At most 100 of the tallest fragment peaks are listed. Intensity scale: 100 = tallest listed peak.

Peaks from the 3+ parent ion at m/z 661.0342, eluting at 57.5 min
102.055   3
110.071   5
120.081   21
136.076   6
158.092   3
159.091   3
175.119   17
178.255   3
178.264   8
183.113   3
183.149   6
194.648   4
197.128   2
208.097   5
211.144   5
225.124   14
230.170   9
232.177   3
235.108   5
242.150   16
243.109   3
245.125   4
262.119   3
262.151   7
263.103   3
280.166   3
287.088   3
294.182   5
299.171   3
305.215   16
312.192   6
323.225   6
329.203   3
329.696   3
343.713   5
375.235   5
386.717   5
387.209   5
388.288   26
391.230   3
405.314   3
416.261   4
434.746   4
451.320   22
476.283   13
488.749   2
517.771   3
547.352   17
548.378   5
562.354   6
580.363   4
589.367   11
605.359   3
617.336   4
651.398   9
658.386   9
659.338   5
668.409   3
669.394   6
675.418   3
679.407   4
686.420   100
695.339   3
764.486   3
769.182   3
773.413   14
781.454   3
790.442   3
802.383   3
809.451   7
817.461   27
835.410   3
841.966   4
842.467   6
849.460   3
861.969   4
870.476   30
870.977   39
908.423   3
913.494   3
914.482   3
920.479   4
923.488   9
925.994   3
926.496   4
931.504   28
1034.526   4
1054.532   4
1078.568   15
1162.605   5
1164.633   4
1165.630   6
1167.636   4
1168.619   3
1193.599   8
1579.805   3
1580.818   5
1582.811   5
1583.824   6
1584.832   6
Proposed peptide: LQGGK[TMTpro]DFNMPLTISR
Estimated confidence: secure
Modified residues: a TMTpro tag on K5
Calculated monoisotopic mass: 1980.0787 Da
Precursor mass error: +1.0 ppm
Intensity explained: 62%
Bond coverage: 12 of 14
Source protein: LIM domain-binding protein 3 (Ldb3, Q9JKS4)
Position in protein: 17-31
Neutral mass: 1980.081 Da
Fragment annotation: imm. F 120.081; y1-NH3 158.092; y1 175.119; int. PL-CO 183.149; int. PL 211.144; b2-NH3 225.124; int. DF-CO 235.108; b2 242.150; int. QGG 243.109; y2-NH3 245.125; int. FN 262.119; y2 262.151; int. DF 263.103; int. PLT-H2O 294.182; b3 299.171; cleaved tag 305.215; int. PLT 312.192; y6²⁺ 343.713; y3 375.235; y4 476.283; int. GGK[TMTpro] 547.352; y5 589.367; int. GK[TMTpro]D 605.359; y6-H2O 668.409; y6-NH3 669.394; y6 686.420; int. K[TMTpro]DFN 809.451; y7 817.461; y12²⁺ 841.966; y12²⁺ isotope 842.467; y13-NH3²⁺ 861.969; y13²⁺ 870.476; y13²⁺ isotope 870.977; y8-H2O 913.494; y8-NH3 914.482; y14-NH3²⁺ 925.994; y14-NH3²⁺ isotope 926.496; y8 931.504; y9 1078.568; b8 1164.633; y10 1193.599

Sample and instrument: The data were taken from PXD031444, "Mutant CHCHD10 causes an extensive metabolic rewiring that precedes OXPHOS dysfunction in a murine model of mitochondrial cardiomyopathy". Organism: Mus musculus. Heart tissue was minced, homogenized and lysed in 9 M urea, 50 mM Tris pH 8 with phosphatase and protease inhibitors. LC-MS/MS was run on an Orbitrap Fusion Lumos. Experimental condition: material: heart. Enzyme: trypsin. Spectra were acquired by HCD fragmentation; the instrument was Orbitrap Fusion Lumos.